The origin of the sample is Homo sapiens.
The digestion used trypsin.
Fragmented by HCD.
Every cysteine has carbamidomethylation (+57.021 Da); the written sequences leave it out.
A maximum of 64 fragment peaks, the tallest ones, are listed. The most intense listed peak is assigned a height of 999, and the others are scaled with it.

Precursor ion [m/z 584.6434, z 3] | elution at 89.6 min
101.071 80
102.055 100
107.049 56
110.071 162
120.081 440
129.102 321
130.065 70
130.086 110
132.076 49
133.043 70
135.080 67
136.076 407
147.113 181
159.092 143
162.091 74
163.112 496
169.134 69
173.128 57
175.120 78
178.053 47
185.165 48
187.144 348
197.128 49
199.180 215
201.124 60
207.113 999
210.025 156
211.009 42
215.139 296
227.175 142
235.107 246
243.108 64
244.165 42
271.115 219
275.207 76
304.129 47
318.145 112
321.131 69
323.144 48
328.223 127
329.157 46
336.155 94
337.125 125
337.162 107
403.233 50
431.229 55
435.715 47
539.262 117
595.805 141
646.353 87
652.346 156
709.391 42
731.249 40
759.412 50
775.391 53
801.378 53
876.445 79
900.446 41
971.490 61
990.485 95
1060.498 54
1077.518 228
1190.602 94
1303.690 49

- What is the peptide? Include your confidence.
  SFTILLSNTENQEKK (confidence 0.99)

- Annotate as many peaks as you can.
  Q immonium 101.071
E immonium 102.055
F immonium 120.081
y(1)-H2O 129.102
y(1)-NH3 130.086
y(1) 147.113
int. LS-CO 173.128
int. TI-CO 187.144
int. TI-H2O 197.128
int. IL-CO 199.180
int. LS 201.124
a(2) 207.113
int. TI 215.139
int. IL 227.175
b(2) 235.107
int. NQ 243.108
y(2) 275.207
b(3)-H2O 318.145
int. TIL 328.223
b(3) 336.155
b(4)-H2O 431.229
y(9)(2+) 539.262
y(10)(2+) 595.805
y(5) 646.353
y(11)(2+) 652.346
y(13)(2+) 759.412
y(6) 775.391
y(7) 876.445
y(8) 990.485
y(9)-NH3 1060.498
y(9) 1077.518
y(10) 1190.602
y(11) 1303.690